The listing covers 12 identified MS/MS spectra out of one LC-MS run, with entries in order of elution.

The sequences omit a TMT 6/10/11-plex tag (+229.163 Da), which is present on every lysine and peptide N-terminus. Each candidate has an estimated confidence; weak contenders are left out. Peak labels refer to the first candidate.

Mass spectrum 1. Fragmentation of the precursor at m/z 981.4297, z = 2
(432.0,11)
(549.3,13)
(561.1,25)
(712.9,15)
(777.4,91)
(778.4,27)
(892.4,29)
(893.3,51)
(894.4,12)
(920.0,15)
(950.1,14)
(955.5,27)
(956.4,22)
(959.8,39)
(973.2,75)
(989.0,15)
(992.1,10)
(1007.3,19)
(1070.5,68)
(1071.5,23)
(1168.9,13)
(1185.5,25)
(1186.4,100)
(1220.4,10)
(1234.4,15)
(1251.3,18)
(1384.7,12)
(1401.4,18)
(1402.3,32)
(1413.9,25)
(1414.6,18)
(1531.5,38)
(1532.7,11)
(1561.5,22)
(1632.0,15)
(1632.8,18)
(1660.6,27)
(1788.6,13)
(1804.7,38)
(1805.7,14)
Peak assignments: 432.0 y3 +EQR, 561.1 y4 +E, 777.4 y6 +SE, 892.4 y7 +D, 1007.3 y8 +D, 549.3 b3 +TAF, 955.5 b6 +YNE, 1070.5 b7 +D, 1185.5 b8 +D, 1401.4 b10 +SE, 1384.7 b10-NH3, 778.4 y6 M+1, 1071.5 b7 M+1
Top hit: TAFYNEDDSEEEQR (prob. 99%)
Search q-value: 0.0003

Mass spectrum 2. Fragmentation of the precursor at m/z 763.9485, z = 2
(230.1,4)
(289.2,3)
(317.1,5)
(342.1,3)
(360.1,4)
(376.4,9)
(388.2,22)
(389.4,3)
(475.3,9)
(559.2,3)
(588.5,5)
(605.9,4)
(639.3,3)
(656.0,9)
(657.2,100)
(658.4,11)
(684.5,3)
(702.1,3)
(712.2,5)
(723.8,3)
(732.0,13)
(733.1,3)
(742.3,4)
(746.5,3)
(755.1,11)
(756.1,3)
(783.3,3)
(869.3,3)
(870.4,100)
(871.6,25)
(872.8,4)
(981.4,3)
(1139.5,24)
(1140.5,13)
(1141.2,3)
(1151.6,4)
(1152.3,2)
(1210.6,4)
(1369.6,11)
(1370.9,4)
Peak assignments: 376.4 y1 +K, 475.3 y2 +V, 588.5 y3 +L, 870.4 y6 +PNA, 1139.5 y9 +PGD, 1210.6 y10 +A, 605.9 y10^2, 317.1 b1 +S, 388.2 b2 +A, 657.2 b5 +PGD, 1151.6 b10, 639.3 b5-H2O, 289.2 a1, 360.1 a2, 755.1 precursor-H2O^2, 389.4 b2 M+1, 658.4 b5 M+1, 871.6 y6 M+1, 1140.5 y9 M+1
Top hit: SAPGDPNALVK (prob. 99%)
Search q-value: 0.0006

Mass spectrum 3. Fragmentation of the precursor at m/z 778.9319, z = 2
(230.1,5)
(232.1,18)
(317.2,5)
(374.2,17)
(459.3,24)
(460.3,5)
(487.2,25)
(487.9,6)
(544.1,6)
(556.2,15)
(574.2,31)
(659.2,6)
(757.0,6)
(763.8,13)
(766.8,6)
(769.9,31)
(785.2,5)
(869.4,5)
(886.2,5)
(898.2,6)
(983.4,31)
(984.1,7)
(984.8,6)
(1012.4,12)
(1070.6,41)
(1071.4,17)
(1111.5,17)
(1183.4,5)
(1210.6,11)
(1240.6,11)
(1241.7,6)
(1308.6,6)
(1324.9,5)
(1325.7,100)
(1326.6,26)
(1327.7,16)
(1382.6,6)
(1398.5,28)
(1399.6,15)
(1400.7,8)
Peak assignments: 232.1 y2 +GR, 659.2 y6, 983.4 y9 +PNL, 1070.6 y10 +S, 1183.4 y11 +I, 1240.6 y12 +G, 317.2 b1 +S, 374.2 b2 +G, 487.2 b3 +I, 574.2 b4 +S, 785.2 b6 +PN, 1012.4 b8 +LN, 1111.5 b9 +V, 1210.6 b10 +V, 1325.7 b11 +D, 1382.6 b12 +G, 869.4 y8-NH3, 556.2 b4-H2O, 1308.6 b11-NH3, 459.3 a3, 769.9 precursor-H2O^2, 1071.4 y10 M+1, 1241.7 y12 M+1, 1326.6 b11 M+1
Top hit: SGISPNLNVVDGR (prob. 99%)
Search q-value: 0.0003

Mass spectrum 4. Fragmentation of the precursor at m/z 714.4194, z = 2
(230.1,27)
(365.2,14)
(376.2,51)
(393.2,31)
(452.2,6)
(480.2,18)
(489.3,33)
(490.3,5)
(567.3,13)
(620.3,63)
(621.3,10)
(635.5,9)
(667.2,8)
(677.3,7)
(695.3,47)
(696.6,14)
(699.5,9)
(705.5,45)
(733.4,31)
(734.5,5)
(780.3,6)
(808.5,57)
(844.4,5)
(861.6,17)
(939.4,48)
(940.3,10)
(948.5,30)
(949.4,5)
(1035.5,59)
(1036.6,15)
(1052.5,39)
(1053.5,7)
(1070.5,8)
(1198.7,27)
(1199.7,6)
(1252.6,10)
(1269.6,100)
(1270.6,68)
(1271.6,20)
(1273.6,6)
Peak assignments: 376.2 y1 +K, 489.3 y2 +L, 620.3 y3 +M, 733.4 y4 +I, 861.6 y5 +Q, 948.5 y6 +S, 1035.5 y7 +S, 393.2 b1 +Y, 480.2 b2 +S, 567.3 b3 +S, 695.3 b4 +Q, 808.5 b5 +I, 939.4 b6 +M, 1052.5 b7 +L, 844.4 y5-NH3, 677.3 b4-H2O, 365.2 a1, 452.2 a2, 667.2 a4, 780.3 a5, 705.5 precursor-H2O^2, 490.3 y2 M+1, 621.3 y3 M+1, 734.5 y4 M+1, 940.3 b6 M+1, 949.4 y6 M+1, 1036.6 y7 M+1, 1053.5 b7 M+1
Top hit: YSSQIMLK (prob. 99%)
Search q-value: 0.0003

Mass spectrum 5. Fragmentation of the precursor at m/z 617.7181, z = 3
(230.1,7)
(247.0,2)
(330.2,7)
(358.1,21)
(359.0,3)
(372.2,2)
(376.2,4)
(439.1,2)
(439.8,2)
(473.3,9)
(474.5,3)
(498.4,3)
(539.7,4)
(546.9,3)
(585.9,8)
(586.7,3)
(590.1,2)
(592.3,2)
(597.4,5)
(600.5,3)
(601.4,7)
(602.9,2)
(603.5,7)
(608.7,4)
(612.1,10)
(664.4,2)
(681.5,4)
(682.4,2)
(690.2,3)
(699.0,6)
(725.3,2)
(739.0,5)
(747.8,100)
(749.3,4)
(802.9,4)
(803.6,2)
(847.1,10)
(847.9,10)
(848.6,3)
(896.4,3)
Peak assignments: 376.2 y1 +K, 473.3 y2 +P, 585.9 y8^2, 699.0 y10^2 +PE, 747.8 y11^2 +P, 358.1 b1 +Q, 602.9 b9-H2O^2, 330.2 a1, 359.0 b1 M+1, 474.5 y2 M+1
Top hit: QPPETLLTLRPK (prob. 98%)
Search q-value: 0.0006

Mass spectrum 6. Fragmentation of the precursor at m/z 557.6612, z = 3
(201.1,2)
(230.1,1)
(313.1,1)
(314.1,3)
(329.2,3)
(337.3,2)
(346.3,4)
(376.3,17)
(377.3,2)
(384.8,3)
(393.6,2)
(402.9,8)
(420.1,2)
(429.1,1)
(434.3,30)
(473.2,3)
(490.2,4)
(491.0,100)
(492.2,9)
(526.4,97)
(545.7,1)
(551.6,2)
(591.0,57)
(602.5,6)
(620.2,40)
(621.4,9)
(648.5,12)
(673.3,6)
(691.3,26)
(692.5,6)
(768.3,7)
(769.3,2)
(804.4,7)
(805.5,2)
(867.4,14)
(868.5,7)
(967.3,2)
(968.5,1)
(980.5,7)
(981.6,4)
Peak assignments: 376.3 y1 +K, 620.2 y3 +ED, 691.3 y4 +A, 346.3 y4^2, 804.4 y5 +L, 402.9 y5^2, 329.2 b1 +V, 768.3 b5, 384.8 b5^2, 867.4 b6 +V, 434.3 b6^2, 980.5 b7 +L, 491.0 b7^2, 526.4 b8^2 +A, 591.0 b9^2 +E, 648.5 b10^2 +D, 473.2 y2-H2O, 673.3 y4-H2O, 393.6 y5-H2O^2, 377.3 y1 M+1, 621.4 y3 M+1, 692.5 y4 M+1, 769.3 b5 M+1, 805.5 y5 M+1, 868.5 b6 M+1, 981.6 b7 M+1
Top hit: VPINDVLAEDK (prob. 99%)
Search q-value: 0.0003

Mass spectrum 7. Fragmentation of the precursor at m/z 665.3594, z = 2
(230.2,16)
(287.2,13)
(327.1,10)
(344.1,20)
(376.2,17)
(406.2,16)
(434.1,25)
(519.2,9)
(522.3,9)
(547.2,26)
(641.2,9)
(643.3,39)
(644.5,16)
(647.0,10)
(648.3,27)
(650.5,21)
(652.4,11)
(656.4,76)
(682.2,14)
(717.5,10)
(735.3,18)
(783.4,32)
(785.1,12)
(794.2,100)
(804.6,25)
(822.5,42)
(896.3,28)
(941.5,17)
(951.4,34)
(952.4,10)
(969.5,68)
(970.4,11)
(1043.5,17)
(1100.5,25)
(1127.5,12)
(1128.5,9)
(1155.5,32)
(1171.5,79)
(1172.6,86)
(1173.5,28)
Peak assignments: 682.2 y5, 783.4 y6 +T, 896.3 y7 +L, 1043.5 y8 +F, 522.3 y8^2, 287.2 b1 +G, 434.1 b2 +F, 547.2 b3 +L, 648.3 b4 +T, 735.3 b5 +S, 822.5 b6 +S, 969.5 b7 +F, 1155.5 b8 +W, 344.1 y2-NH3, 951.4 b7-H2O, 406.2 a2, 519.2 a3, 941.5 a7, 1127.5 a8, 656.4 precursor-H2O^2, 952.4 b7-H2O M+1, 970.4 b7 M+1
Top hit: GFLTSSFWR (prob. 99%)
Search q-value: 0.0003

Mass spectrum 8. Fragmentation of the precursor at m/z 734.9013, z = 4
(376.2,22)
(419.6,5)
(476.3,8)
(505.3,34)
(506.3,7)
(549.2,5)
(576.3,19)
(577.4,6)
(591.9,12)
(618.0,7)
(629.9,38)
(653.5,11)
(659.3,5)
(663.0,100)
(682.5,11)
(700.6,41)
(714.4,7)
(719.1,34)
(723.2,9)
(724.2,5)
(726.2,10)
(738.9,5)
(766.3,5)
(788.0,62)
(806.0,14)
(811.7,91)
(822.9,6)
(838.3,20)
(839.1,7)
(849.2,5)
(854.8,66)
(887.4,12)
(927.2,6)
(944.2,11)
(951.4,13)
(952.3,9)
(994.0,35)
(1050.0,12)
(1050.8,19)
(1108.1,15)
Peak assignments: 376.2 y1 +K, 505.3 y2 +E, 576.3 y3 +A, 723.2 y4 +M(ox), 838.3 y5 +D, 419.6 y5^2, 951.4 y6 +L, 476.3 y6^2, 618.0 b9^2, 682.5 b10^2 +E, 766.3 b12^2 +PA, 822.9 b13^2 +I, 887.4 b14^2 +Q, 591.9 b14^3, 944.2 b15^2 +N, 629.9 b15^3, 994.0 b16^2 +V, 663.0 b16^3, 1050.0 b17^2 +L, 700.6 b17^3, 1108.1 b18^2 +D, 811.7 b20^3 +M(ox)A, 854.8 b21^3 +E, 506.3 y2 M+1, 577.4 y3 M+1, 724.2 y4 M+1, 839.1 y5 M+1, 952.3 y6 M+1
Top hit: RLEGELVAHEPAIQNVLDM(ox)AEK (prob. 99%)
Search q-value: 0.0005

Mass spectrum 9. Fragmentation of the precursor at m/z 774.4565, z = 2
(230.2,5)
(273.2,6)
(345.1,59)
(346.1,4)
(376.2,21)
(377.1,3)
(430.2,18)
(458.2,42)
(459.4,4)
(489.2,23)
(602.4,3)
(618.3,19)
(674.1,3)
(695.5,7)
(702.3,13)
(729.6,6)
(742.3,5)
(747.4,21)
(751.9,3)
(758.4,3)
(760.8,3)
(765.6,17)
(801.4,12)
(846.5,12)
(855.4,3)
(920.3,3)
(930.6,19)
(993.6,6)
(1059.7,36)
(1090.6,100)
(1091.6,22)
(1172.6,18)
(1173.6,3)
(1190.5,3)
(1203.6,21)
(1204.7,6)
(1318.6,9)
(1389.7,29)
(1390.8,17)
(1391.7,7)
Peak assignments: 376.2 y1 +K, 489.2 y2 +I, 618.3 y3 +E, 747.4 y4 +E, 846.5 y5 +V, 993.6 y6 +F, 1090.6 y7 +P, 1203.6 y8 +L, 602.4 y8^2, 345.1 b1 +D, 458.2 b2 +L, 702.3 b4 +PF, 801.4 b5 +V, 930.6 b6 +E, 1059.7 b7 +E, 1172.6 b8 +I, 430.2 a2, 765.6 precursor-H2O^2, 377.1 y1 M+1, 459.4 b2 M+1, 1091.6 y7 M+1, 1173.6 b8 M+1, 1204.7 y8 M+1
Top hit: DLPFVEEIK (prob. 99%)
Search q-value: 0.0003

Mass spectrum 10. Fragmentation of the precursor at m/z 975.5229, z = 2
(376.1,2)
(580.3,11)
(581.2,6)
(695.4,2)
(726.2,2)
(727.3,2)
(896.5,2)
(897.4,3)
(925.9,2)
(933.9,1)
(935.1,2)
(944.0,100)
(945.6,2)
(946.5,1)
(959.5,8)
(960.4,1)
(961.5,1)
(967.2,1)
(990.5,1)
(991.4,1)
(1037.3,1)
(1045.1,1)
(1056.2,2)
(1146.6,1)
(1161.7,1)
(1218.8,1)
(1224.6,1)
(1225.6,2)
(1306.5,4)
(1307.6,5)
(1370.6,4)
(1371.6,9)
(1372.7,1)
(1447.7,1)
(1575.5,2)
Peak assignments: 580.3 y3 +GFK, 695.4 y4 +D, 726.2 b4, 1370.6 b10
Top hit: GFYEGIM(ox)LVDGFK (prob. 90%)
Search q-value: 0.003

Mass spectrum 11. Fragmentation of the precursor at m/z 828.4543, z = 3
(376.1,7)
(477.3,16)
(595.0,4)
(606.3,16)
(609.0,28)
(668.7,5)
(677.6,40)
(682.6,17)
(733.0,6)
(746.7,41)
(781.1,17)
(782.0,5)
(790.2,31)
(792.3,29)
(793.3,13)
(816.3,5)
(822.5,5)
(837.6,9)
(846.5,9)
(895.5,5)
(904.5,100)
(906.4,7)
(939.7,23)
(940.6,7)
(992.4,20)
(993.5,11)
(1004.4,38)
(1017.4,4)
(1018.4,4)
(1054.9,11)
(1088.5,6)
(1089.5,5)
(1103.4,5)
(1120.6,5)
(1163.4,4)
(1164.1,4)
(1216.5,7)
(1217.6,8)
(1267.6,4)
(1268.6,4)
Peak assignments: 376.1 y1 +K, 477.3 y2 +T, 606.3 y3 +E, 677.6 y4 +A, 792.3 y5 +D, 992.4 y7 +SL, 1120.6 y8 +Q, 1267.6 y9 +F, 904.5 b5, 1017.4 b6 +L, 1088.5 b7 +A, 1216.5 b8 +Q, 609.0 b8^2, 682.6 b9^2 +F, 746.7 b10^2 +Q, 846.5 b12^2 +SL, 939.7 b14^2 +DA, 1004.4 b15^2 +E, 1054.9 b16^2 +T, 781.1 b11-H2O^2, 837.6 b12-H2O^2, 790.2 y12^2 or b11^2, 822.5 precursor-H2O^3, 793.3 y5 M+1, 993.5 y7 M+1, 1089.5 b7 M+1, 1268.6 y9 M+1
Top hit: RIEEFLAQFQSLDAETK (prob. 99%)
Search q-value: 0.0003

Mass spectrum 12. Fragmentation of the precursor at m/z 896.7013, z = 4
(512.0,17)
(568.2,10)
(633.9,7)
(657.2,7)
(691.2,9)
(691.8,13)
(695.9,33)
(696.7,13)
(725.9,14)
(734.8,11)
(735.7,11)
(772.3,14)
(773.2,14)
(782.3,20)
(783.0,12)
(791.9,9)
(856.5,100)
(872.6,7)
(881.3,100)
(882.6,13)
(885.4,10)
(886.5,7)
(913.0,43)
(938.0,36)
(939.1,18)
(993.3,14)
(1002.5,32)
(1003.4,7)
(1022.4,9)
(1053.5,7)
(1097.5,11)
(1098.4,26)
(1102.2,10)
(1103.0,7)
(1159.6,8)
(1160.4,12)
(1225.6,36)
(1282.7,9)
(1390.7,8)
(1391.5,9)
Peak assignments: 1002.5 y8, 1390.7 y11 +PQY, 695.9 y11^2, 881.3 y15^2, 1102.2 y19^2, 1159.6 y20^2 +D, 657.2 b4, 772.3 b5 +D, 885.4 b6 +L, 1022.4 b7 +H, 512.0 b7^2, 568.2 b8^2 +I, 633.9 b9^2 +M, 691.8 b10^2 +D, 734.8 b11^2 +S, 1097.5 b18^2, 1282.7 b21-H2O^2, 1003.4 y8 M+1
Top hit: LAQDDLHIMDSLELPTGDPQYLTELAHYR (prob. 90%)
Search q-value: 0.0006

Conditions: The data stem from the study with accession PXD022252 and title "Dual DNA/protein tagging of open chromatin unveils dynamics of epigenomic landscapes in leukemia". The sample originates from Homo sapiens. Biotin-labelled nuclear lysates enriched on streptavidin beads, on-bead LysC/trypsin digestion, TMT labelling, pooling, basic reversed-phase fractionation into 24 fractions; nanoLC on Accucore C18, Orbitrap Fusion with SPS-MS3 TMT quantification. Conditions of this sample: material: nuclear lysate; extract: streptavidin enrichment of biotin-tagged chromatin proteins. Peptides were produced with trypsin as the protease. Instrument used: LTQ Orbitrap. Fragmentation used: CID. Expect fragment mass errors of up to 0.5 m/z.